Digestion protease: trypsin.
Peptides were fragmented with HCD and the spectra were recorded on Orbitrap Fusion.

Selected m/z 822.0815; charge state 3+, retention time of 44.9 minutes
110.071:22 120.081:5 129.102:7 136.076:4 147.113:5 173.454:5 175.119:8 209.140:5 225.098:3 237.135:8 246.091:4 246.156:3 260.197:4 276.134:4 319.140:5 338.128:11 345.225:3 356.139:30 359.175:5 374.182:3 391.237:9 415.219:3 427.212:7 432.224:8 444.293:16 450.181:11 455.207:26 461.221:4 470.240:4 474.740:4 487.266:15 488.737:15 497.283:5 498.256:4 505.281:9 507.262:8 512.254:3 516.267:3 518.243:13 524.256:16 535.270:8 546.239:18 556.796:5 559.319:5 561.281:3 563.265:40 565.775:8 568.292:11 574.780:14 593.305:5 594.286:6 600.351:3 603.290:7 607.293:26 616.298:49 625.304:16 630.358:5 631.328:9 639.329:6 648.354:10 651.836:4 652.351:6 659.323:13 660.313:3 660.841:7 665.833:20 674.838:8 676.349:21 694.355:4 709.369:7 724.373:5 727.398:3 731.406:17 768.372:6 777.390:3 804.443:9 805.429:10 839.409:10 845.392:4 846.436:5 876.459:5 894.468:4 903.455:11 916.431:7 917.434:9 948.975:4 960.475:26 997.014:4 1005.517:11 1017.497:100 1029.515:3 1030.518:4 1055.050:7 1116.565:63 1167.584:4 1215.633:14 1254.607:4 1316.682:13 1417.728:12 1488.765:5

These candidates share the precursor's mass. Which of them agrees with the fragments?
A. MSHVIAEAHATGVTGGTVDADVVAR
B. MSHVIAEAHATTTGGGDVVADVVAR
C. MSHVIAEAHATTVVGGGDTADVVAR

C - MSHVIAEAHATTVVGGGDTADVVAR.

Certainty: 99%
Ions assigned:
m/z 175.119: y1
m/z 246.156: y2
m/z 345.225: y3
m/z 444.293: y4
m/z 559.319: y5
m/z 630.358: y6
m/z 731.406: y7
m/z 846.436: y8
m/z 903.455: y9
m/z 960.475: y10
m/z 1017.497: y11
m/z 1116.565: y12
m/z 1215.633: y13
m/z 1316.682: y14
m/z 1417.728: y15
m/z 709.369: y15++
m/z 1488.765: y16
m/z 948.975: y20++
m/z 1005.517: y21++
m/z 1055.050: y22++
m/z 356.139: b3
m/z 455.207: b4
m/z 568.292: b5
m/z 639.329: b6
m/z 768.372: b7
m/z 839.409: b8
m/z 488.737: b9++
m/z 524.256: b10++
m/z 574.780: b11++
m/z 625.304: b12++
m/z 674.838: b13++
m/z 724.373: b14++
m/z 338.128: b3-H2O
m/z 565.775: b11-H2O++
m/z 616.298: b12-H2O++
m/z 665.833: b13-H2O++
m/z 427.212: a4
m/z 209.140: internal HV-CO
m/z 225.098: internal SH
m/z 237.135: internal HV
m/z 110.071: imm H
Likely also present: GAFISHIAGQPADMAR/2 at m/z 821.41, with b3 276.134, y5 563.265, y6 660.313, y8 845.392, y9 916.431, y10 1029.515